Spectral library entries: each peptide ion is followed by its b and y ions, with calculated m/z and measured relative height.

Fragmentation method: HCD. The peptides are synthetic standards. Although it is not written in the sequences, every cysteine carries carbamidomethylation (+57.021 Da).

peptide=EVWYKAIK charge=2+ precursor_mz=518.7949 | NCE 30
147.11 / 330 <y_1>
229.12 / 200 <b_2>
260.20 / 90 <y_2>
311.70 / 10 <y_5^2>
331.23 / 210 <y_3>
404.74 / 549 <y_6^2>
415.20 / 60 <b_3>
454.27 / 130 <y_7^2>
459.33 / 280 <y_4>
578.26 / 20 <b_4>
622.39 / 569 <y_5>
706.36 / 10 <b_5>
777.39 / 80 <b_6>
808.47 / 999 <y_6>
890.48 / 40 <b_7>
907.54 / 30 <y_7>

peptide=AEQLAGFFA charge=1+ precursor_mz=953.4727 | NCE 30
201.09 / 260 <b_2>
237.12 / 160 <y_2>
329.15 / 999 <b_3>
442.23 / 330 <b_4>
512.25 / 20 <y_5>
513.27 / 140 <b_5>
570.29 / 150 <b_6>
625.33 / 20 <y_6>
717.36 / 160 <b_7>
753.39 / 20 <y_7>
864.43 / 20 <b_8>

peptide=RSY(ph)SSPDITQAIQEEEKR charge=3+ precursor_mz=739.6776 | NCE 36
175.12 / 140 <y_1>
303.21 / 150 <y_2>
409.70 / 20 <y_6^2>
432.26 / 60 <y_3>
437.16 / 40 <b_7^2>
466.25 / 20 <y_7^2>
487.17 / 20 <b_3>
493.70 / 60 <b_8^2>
501.76 / 30 <y_8^2>
544.23 / 150 <b_9^2>
561.30 / 110 <y_4>
574.20 / 30 <b_4>
616.32 / 20 <y_10^2>
643.77 / 90 <b_11^2>
661.23 / 280 <b_5>
690.34 / 190 <y_5>
818.40 / 370 <y_6>
873.31 / 999 <b_7>
931.48 / 350 <y_7>
986.40 / 230 <b_8>
1002.52 / 390 <y_8>
1087.45 / 30 <b_9>
1130.58 / 170 <y_9>
1215.50 / 20 <b_10>
1231.63 / 100 <y_10>
1286.54 / 40 <b_11>

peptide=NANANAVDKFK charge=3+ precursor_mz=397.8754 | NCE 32
147.11 / 539 <y_1>
186.09 / 889 <b_2>
211.64 / 30 <y_3^2>
269.16 / 110 <y_4^2>
294.18 / 669 <y_2>
300.13 / 120 <b_3>
318.69 / 60 <y_5^2>
354.21 / 150 <y_6^2>
371.17 / 160 <b_4>
411.23 / 150 <y_7^2>
422.28 / 350 <y_3>
446.75 / 120 <y_8^2>
485.21 / 30 <b_5>
503.77 / 50 <y_9^2>
537.30 / 999 <y_4>
556.25 / 40 <b_6>
636.37 / 420 <y_5>
707.41 / 370 <y_6>
821.45 / 250 <y_7>
892.49 / 100 <y_8>